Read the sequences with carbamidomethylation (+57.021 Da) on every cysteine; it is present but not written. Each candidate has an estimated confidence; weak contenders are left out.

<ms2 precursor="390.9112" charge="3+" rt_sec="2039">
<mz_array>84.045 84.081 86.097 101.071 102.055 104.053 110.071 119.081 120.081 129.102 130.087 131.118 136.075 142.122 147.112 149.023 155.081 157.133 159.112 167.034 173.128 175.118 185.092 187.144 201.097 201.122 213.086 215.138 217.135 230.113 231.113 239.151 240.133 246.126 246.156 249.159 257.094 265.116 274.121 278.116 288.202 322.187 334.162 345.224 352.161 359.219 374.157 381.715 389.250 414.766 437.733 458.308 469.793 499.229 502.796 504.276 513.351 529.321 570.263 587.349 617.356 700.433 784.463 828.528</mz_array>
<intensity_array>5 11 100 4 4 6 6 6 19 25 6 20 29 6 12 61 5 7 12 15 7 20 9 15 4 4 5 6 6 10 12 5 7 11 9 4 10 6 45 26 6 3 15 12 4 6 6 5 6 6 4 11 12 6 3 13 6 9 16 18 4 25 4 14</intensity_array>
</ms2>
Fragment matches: y1+ +R (175.118); y2+ +A (246.156); y3+ +V (345.224); y4+ +I (458.308); y5+ +E (587.349); y6+ +L (700.433); y7+ +K (828.528); y7++ (414.766); y9++ +TQ (529.321); b2+ +LT (215.138); y8-H2O++ (469.793); a2+ (187.144); E-H2O immonium (84.045); K-NH3 immonium (84.081); L/I immonium (86.097); Q immonium (101.071); E immonium (102.055)
Best hit: LTQKLEIVAR (confident, 99%)
Elemental formula: C52H95N15O15
Mass error: -1.2 ppm
Backbone bonds with an ion: 9 of 9
Source protein: Exportin-2 (100123062, A0A7M7G7W3)
Taxon: Nasonia vitripennis
Neutral mass: 1169.712 Da

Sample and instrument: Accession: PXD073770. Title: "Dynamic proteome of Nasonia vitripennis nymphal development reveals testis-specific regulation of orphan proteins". The sample was prepared from Nasonia vitripennis. Digest: trypsin. Which instrument? Q Exactive HF.